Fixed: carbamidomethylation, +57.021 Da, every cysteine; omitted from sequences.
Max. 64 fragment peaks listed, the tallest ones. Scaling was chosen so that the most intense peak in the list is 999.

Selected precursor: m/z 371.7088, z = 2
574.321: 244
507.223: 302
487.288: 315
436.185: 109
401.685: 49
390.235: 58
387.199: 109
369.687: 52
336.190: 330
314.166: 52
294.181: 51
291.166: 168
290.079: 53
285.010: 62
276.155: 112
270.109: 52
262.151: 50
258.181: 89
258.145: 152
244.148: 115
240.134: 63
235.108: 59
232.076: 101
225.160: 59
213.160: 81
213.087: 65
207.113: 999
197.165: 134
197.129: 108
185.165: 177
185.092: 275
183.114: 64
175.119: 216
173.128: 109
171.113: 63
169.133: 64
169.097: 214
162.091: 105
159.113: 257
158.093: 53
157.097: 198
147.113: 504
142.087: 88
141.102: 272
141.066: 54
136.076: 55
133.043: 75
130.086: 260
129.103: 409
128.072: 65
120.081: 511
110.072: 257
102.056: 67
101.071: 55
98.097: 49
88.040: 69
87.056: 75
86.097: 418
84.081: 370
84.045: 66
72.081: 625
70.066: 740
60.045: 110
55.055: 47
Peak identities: y1 at 147.11, y3 at 291.17, y4 at 390.24, y5 at 487.29, y5(2+) at 244.15, y6 at 574.32, y7(2+) at 336.19, b2 at 169.10, y1-H2O at 129.10, y1-NH3 at 130.09, a2 at 141.10, Imm-S at 60.05, Imm-P at 70.07, Imm-V at 72.08, Imm-K-NH3 at 84.08
Potential peptides:
1) APSPVGSK [99%]
PTMs: none
Calculated mass: 741.4021 Da
Cleavages seen: 6 of 7
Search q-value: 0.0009
Source protein: Allophagy receptor allo-1 (allo-1, Q9U389)
Residues: 54-61
Taxon: Caenorhabditis elegans
Observed mass: 741.403 Da

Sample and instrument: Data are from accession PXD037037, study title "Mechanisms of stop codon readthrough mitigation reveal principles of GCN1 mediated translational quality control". The study's record names Caenorhabditis elegans and Homo sapiens. Proteins were cut into peptides with trypsin. Tandem mass spectra were obtained on Q Exactive HF by means of HCD fragmentation.